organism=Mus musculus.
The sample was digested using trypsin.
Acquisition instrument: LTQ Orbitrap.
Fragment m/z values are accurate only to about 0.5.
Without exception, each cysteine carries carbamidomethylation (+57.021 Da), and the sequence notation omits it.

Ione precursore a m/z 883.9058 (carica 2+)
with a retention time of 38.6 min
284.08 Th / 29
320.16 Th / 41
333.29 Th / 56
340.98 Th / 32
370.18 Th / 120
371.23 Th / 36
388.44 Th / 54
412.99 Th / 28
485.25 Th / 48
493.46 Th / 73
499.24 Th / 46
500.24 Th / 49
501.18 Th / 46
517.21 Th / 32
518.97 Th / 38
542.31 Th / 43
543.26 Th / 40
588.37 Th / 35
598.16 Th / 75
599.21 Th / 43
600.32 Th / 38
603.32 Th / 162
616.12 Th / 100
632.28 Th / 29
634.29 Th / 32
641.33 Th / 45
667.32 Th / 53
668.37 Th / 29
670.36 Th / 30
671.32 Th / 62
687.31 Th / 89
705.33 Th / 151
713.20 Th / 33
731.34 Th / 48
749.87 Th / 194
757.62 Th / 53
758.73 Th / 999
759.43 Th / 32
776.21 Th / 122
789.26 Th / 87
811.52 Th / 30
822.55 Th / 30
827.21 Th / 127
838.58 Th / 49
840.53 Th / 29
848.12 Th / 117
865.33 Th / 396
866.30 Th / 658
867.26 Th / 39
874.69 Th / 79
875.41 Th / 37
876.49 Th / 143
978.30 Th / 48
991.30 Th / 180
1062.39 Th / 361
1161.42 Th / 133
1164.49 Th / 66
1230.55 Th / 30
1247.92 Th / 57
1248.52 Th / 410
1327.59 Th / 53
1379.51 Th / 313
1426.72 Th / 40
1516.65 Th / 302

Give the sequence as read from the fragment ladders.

At charge 2+, a precursor m/z of 883.9058 gives a neutral mass of 1765.797 Da.

y series read C-terminus first; origin at water plus a proton (19.018):
y(n) 340.98: +321.96 = a gap, left open
y(n) 603.32: +262.34 = maybe D + F, or D + M(+15.99), or M + M, or V + Y; order not shown
y(n) 789.26: +185.94 = maybe W, or A + D, or E + G, or S + V; order not shown
y(n) 876.49: +87.23 = S
y(n) 991.30: +114.81 = D
y(n) 1062.39: +71.09 = A
y(n) 1161.42: +99.03 = V
y(n) 1248.52: +87.10 = S
y(n) 1379.51: +130.99 = M
y(n) 1516.65: +137.14 = H
From the final y ion to the whole peptide (MH+): 250.15 = maybe H + L/I, or S + Y; order not shown

The b ions, taken from the N-terminus, build up from a proton (1.007):
b(n) 705.33: +704.32 = a gap, left open
b(n) 776.21: +70.88 = A
b(n) 978.30: +202.09 = maybe A + M, or D + S, or T + T; order not shown
b(n) 1164.49: +186.19 = maybe W, or A + D, or E + G, or S + V; order not shown
b(n) 1327.59: +163.10 = Y
b(n) 1426.72: +99.13 = V
MH+ minus water minus the last b ion: 322.07 = a gap, left open

From these steps alone: <250.15>HMSVADS<186.19>YV<321.96>.

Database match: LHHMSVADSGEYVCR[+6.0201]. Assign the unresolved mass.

Gap 250.15 -> LH (250.143)
Gap 186.19 -> GE (186.064)
Gap 321.96 -> C[+57.0215]R[+6.0201] (322.152)
Its calculated mass is 1765.797 Da, and the precursor gives 1765.797.

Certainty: almost certain
Interpreted peaks:
y2	340.98
b3-H2O	370.18
b3-H2O M+1	371.23
y4	603.32
b6-H2O	687.31
b6	705.33
y13-H2O++	749.87
y13++	758.73
b7	776.21
y6	789.26
y14++	827.21
y7	876.49
b9	978.30
y8	991.30
y9	1062.39
y10	1161.42
b11	1164.49
y11-H2O	1230.55
y11	1248.52
b12	1327.59
y12	1379.51
b13	1426.72
y13	1516.65